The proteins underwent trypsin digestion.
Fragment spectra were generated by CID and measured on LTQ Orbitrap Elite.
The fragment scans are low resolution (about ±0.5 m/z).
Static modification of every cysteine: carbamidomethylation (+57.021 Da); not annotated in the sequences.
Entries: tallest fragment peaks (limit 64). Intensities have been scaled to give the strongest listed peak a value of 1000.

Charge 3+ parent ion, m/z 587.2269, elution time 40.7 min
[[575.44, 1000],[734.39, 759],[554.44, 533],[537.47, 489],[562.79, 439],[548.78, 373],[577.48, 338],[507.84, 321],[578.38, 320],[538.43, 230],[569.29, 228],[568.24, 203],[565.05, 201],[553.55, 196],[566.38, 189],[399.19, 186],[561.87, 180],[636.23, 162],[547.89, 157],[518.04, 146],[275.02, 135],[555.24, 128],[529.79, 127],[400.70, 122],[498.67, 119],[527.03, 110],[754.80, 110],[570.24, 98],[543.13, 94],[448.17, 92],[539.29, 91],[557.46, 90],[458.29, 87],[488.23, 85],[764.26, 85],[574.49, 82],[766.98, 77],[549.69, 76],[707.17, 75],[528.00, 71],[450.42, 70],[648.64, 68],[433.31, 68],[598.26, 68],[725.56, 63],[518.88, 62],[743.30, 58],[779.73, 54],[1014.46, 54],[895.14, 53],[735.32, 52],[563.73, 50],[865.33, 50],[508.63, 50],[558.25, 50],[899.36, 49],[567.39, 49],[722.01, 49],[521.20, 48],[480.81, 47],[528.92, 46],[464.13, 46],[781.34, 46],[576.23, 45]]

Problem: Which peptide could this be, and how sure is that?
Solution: NCPS[Phospho]PMQTGAATDDSK
Certainty: confident, 98%

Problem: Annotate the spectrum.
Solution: b2+ 275.02, y9++ 433.31, y4+ 464.13, y10-H2O++ 488.23, b8++ 498.67, b9++ 527.03, parent-H3PO4+++ 554.44, y11++ or b10++ 562.79, y5+ 565.05, b11++ 598.26, y6+ or b5+ 636.23, y7+ 707.17, y14-H2O++ 734.39, y14++ 743.30, b14-H2O++ 754.80, y8+ 764.26, b6+ 766.98, y9+ 865.33, b7+ 895.14

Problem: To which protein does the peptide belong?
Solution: ELAV-like protein 4 (Elavl4, Q61701), residues 35 to 50.

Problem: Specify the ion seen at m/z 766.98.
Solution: The peak at m/z 766.98 is b6+: the first 6 residues (NCPSPM), charge 1+.

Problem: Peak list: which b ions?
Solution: b2, b6, b7, b8, b9 and b11.

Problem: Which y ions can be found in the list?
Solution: y4, y5, y7, y8, y9 and y14.